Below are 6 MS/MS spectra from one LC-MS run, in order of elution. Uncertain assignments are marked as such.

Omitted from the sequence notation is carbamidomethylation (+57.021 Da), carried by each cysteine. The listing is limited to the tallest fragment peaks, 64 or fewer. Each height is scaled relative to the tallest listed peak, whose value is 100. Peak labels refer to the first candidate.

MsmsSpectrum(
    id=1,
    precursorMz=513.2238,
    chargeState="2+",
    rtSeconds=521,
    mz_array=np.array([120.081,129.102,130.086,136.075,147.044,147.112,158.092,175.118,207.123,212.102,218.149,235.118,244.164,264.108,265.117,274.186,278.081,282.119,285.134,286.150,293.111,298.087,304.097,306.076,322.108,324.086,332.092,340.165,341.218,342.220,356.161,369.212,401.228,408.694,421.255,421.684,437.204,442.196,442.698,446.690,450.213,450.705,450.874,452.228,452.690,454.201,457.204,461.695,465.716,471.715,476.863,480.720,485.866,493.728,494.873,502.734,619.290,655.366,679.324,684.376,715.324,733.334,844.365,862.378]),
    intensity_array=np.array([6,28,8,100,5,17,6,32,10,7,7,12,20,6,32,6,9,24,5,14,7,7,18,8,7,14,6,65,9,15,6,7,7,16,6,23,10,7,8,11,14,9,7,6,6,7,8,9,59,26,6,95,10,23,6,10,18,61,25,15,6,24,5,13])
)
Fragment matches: 129.10 y1-H2O, 130.09 y1-NH3, 136.08 imm. Y, 147.11 y1, 218.15 y2, 265.12 a2, 293.11 b2, 715.32 y6-H2O, 733.33 y6, 844.37 y7-H2O, 862.38 y7
Proposed peptide: YEEEQEAK [likely]

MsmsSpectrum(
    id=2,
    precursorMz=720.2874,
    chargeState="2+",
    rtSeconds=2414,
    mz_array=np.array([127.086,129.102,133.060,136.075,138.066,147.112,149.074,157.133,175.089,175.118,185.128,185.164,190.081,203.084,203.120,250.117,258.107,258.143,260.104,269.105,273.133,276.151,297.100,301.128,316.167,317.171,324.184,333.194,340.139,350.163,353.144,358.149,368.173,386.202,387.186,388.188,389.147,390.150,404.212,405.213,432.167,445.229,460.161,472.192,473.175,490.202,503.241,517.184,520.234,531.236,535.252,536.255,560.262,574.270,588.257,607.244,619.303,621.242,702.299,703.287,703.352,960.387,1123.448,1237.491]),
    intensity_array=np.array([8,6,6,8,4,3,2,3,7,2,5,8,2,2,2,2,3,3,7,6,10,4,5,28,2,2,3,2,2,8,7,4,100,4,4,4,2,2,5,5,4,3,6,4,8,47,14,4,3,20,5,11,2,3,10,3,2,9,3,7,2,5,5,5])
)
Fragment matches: 136.08 imm. Y, 175.09 a2, 175.12 y1, 203.08 b2, 520.23 y4, 619.30 y5, 960.39 y8, 1123.45 y9, 1237.49 y10
Proposed peptide: AMNYD[-18.0106]DEVDETR [unlikely]; alternatively AMNYDD[-18.0106]EVDETR [unlikely]
These differ only in where the modification sits.

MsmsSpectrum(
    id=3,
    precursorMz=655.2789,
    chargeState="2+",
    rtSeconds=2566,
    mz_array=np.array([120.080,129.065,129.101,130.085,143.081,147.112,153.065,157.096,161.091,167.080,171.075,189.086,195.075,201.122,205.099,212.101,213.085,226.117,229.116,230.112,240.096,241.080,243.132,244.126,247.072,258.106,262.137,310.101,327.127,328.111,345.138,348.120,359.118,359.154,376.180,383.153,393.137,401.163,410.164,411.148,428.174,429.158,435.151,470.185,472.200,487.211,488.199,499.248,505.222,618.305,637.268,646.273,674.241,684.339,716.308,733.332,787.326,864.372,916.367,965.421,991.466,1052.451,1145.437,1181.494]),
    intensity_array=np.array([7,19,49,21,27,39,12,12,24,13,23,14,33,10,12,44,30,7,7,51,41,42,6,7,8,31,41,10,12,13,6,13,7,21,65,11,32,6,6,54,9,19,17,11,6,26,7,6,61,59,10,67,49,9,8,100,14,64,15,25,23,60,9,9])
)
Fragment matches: 129.10 y1-H2O, 130.09 y1-NH3, 147.11 y1, 161.09 int. ST-CO, 171.08 int. ST-H2O, 189.09 int. ST, 201.12 int. DI-CO, 229.12 int. DI, 230.11 a2, 240.10 b2-H2O, 241.08 b2-NH3, 243.13 int. IE, 244.13 y2-H2O, 247.07 int. MD, 258.11 b2, 262.14 y2, 327.13 b3-H2O, 328.11 b3-NH3, 345.14 b3, 348.12 int. TMD, 359.12 int. END, 359.15 y3-NH3, 376.18 y3, 428.17 b4-H2O, 429.16 b4-NH3, 435.15 int. STMD, 472.20 int. DIEN, 487.21 y4-H2O, 488.20 y4-NH3, 505.22 y4, 618.31 y5, 646.27 precursor-H2O++, 674.24 b6-H2O, 716.31 y6-NH3, 733.33 y6, 787.33 b7-H2O, 864.37 y7, 916.37 b8-H2O, 965.42 y8, 1052.45 y9, 1145.44 b10-H2O, 1181.49 y10
Proposed peptide: QESTMDIENDK [confident]

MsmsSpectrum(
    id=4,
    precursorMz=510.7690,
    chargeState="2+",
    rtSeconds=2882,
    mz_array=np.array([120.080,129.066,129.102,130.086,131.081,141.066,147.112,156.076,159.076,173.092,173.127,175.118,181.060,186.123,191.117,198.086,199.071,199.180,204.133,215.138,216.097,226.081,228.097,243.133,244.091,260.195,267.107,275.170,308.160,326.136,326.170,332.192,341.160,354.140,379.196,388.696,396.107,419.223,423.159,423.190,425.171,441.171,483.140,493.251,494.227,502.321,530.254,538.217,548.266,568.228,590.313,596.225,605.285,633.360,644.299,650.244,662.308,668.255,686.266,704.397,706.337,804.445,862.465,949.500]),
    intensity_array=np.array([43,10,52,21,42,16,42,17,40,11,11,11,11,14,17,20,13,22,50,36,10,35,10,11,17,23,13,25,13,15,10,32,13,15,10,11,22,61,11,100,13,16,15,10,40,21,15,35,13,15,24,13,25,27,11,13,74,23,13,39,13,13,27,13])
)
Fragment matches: 129.10 y1-H2O, 130.09 y1-NH3, 131.08 a2, 141.07 b2-H2O, 147.11 y1, 159.08 b2, 198.09 b3-H2O, 216.10 b3, 260.20 y2, 502.32 y4, 633.36 y5, 704.40 y6, 862.47 y8, 949.50 y9
Proposed peptide: ASGTAMLELK [confident]

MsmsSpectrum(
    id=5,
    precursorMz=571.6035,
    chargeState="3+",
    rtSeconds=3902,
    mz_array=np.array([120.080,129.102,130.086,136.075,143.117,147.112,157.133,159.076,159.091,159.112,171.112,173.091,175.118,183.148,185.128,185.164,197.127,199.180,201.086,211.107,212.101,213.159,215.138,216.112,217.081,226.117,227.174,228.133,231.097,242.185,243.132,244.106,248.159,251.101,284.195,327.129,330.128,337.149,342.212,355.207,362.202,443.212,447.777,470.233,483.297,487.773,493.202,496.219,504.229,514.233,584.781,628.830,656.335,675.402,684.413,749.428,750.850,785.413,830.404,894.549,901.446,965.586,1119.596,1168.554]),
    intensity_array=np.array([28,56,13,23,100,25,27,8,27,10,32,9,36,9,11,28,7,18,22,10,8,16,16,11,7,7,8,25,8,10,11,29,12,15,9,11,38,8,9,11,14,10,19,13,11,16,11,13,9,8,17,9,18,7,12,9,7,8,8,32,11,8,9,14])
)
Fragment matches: 129.10 y1-H2O, 130.09 y1-NH3, 143.12 a2, 147.11 y1, 159.09 imm. W, 171.11 b2, 228.13 b3, 327.13 int. PND, 355.21 y3, 470.23 y4, 584.78 y11++, 656.34 y6, 1168.55 y11
Proposed peptide: GIGWMPNDSVSVN[+0.9840]HAK [probable]

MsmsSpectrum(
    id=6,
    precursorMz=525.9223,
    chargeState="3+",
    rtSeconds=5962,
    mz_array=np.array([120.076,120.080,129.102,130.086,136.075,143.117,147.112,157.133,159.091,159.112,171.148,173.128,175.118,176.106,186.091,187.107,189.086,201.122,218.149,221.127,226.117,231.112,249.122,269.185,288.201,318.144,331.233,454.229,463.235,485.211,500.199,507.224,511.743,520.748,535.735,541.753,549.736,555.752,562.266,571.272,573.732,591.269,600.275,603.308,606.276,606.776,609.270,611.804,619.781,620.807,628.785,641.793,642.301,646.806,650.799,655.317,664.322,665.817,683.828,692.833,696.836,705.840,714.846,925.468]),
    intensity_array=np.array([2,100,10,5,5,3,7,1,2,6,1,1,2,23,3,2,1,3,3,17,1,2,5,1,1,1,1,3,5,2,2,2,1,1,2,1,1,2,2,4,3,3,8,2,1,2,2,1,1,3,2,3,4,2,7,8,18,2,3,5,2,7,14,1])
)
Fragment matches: 120.08 imm. F, 129.10 y1-H2O, 130.09 y1-NH3, 147.11 y1, 159.11 int. SV-CO, 187.11 int. SV, 189.09 int. TS, 201.12 y2-NH3, 218.15 y2, 221.13 a2, 231.11 b2-H2O, 249.12 b2, 318.14 b3-H2O, 331.23 y3, 454.23 y8-H2O++, 463.24 y8++, 511.74 y9-H2O++, 520.75 y9++, 562.27 y10-H2O++, 571.27 y10++, 611.80 y11-H2O++, 620.81 y11++, 655.32 y12-H2O++, 664.32 y12++, 705.84 y13-H2O++, 714.85 y13++, 925.47 y8
Proposed peptide: FTSVTDSLEQVLAK with a calcium ion in place of two protons (+37.947 Da); the site is not settled [probable]

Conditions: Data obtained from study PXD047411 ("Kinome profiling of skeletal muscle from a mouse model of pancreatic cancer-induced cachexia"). Species of origin: Mus musculus. The study examines how pancreatic cancer-induced cachexia changes the active kinome of skeletal muscle. Mice received orthotopic pancreatic cancer cells or a sham surgery. Quadriceps muscle was collected when tumour-bearing mice showed cachexia and was profiled by kinase inhibitor bead enrichment and LC-MS/MS. Sample details: strain: C57BL/6J; material: quadriceps muscle; extract: multiplexed kinase inhibitor bead enrichment. Enzyme used for proteolysis: trypsin. Note that the data were acquired on Q Exactive HF with HCD fragmentation.